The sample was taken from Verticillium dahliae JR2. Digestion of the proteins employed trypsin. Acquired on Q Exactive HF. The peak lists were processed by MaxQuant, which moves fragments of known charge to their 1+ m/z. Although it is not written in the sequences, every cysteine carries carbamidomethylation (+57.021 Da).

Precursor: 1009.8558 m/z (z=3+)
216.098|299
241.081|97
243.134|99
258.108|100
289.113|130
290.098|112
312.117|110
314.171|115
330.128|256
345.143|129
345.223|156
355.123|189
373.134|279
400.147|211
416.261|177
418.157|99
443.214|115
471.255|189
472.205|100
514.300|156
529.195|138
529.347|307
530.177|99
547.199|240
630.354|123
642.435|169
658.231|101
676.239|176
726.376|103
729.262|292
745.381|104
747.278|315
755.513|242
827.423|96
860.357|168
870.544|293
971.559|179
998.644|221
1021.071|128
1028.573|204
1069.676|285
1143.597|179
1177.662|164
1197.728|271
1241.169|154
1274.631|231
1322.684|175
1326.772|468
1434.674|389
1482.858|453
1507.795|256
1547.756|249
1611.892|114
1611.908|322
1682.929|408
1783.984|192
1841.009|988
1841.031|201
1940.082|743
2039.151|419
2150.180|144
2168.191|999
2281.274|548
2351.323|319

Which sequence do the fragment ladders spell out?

Given a precursor m/z of 1009.8558 and a charge of 3+, the neutral mass equals 3026.546 Da.

The y ions, taken from the C-terminus, build up from water plus a proton (19.018):
y? 345.223: +326.205 = a gap that this step does not resolve
y? 416.261: +71.038 = A
y? 529.347: +113.086 = L/I
y? 642.435: +113.088 = L/I
y? 755.513: +113.078 = L/I
y? 870.544: +115.031 = D
y? 998.644: +128.100 = K
y? 1069.676: +71.032 = A
y? 1197.728: +128.052 = Q
y? 1326.772: +129.044 = E
y? 1482.858: +156.086 = a gap that could be R, or G + V
y? 1611.908: +129.050 = E
y? 1682.929: +71.021 = A
y? 1783.984: +101.055 = T
y? 1841.009: +57.025 = G
y? 1940.082: +99.073 = V
y? 2039.151: +99.069 = V
y? 2168.191: +129.040 = E
y? 2281.274: +113.083 = L/I
From the end of the y ladder to the whole peptide (MH+): 746.28 = a gap that this step does not resolve

b ladder, read from the N-terminal end, beginning with a proton (1.007):
b? 290.098: +289.091 = a gap that could be C(+57.02) + E
b? 418.157: +128.059 = Q
b? 547.199: +129.042 = E
b? 676.239: +129.040 = E
b? 747.278: +71.039 = A
b? 860.357: +113.079 = L/I

What the steps support is [gap 289.091]QEEALEVVGTAE[gap 156.086]EQAKDLLLA[gap 326.205]; they leave the rest open. L stands for leucine or isoleucine, which have the same mass.

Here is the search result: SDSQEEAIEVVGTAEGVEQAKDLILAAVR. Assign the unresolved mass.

289.091: SDS, 289.091 by calculation
156.086: GV, 156.090 by calculation
326.205: AVR, 326.207 by calculation
Calculated mass 3026.541 Da; observed 3026.546 Da.

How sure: confident
Assigned peaks: 216.10 = int SQ, 243.13 = int IE, 258.11 = int QE, 290.10 = b(3)+, 312.12 = int EEA-H2O, 314.17 = int EAI, 330.13 = int EEA, 345.14 = int SQE, 345.22 = y(3)+, 400.15 = b(4)-H2O+, 416.26 = y(4)+, 418.16 = b(4)+, 443.21 = int EEAI, 529.20 = b(5)-H2O+, 529.35 = y(5)+, 530.18 = b(5)-NH3+, 547.20 = b(5)+, 642.44 = y(6)+, 658.23 = b(6)-H2O+, 676.24 = b(6)+, 729.26 = b(7)-H2O+, 747.28 = b(7)+, 755.51 = y(7)+, 860.36 = b(8)+, 870.54 = y(8)+, 998.64 = y(9)+, 1069.68 = y(10)+, 1197.73 = y(11)+, 1241.17 = y(24)++, 1326.77 = y(12)+, 1482.86 = y(14)+, 1611.91 = y(15)+, 1682.93 = y(16)+, 1783.98 = y(17)+, 1841.01 = y(18)+, 1940.08 = y(19)+, 2039.15 = y(20)+, 2150.18 = y(21)-H2O+, 2168.19 = y(21)+, 2281.27 = y(22)+